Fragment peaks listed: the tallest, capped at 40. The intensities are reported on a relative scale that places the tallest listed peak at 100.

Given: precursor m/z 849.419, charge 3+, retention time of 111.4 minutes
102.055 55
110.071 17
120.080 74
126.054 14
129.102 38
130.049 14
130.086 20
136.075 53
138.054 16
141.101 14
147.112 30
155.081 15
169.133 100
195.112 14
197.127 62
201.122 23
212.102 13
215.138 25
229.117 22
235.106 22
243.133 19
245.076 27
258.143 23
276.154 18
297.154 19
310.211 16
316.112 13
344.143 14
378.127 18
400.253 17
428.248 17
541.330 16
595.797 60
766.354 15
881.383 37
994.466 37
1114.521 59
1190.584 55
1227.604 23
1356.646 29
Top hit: KGEIIEAEDEIEPVIDDFDIEK (90%)
Elemental formula: C112H176N24O43
Share of listed intensity explained: 84%
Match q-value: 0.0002
Observed mass: 2545.235 Da
Matched peaks:
mz,ion
102.06,imm. E
120.08,imm. F
129.10,y1-H2O
130.09,y1-NH3
147.11,y1
169.13,PV-CO internal
197.13,PV internal
201.12,ID-CO internal
215.14,EI-CO internal
229.12,ID internal
243.13,EI internal
245.08,ED internal
258.14,y2-H2O
276.15,y2
297.15,b3-H2O
310.21,PVI internal
316.11,AED internal
344.14,IDD internal
378.13,DDF internal
400.25,a4
428.25,b4
541.33,b5
595.80,y10++
766.35,y6
881.38,y7
994.47,y8
1114.52,b10
1190.58,y10
1227.60,b11
1356.65,b12

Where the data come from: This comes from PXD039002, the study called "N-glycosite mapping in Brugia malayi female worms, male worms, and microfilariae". The sample originates from Brugia malayi. The sample: material: microfilariae; time: microfilariae; treatment: PNGase F deglycosylation in 18O water; extract: total tryptic peptides (no enrichment). For digestion, trypsin was used. Recorded with HCD fragmentation (instrument: Q Exactive).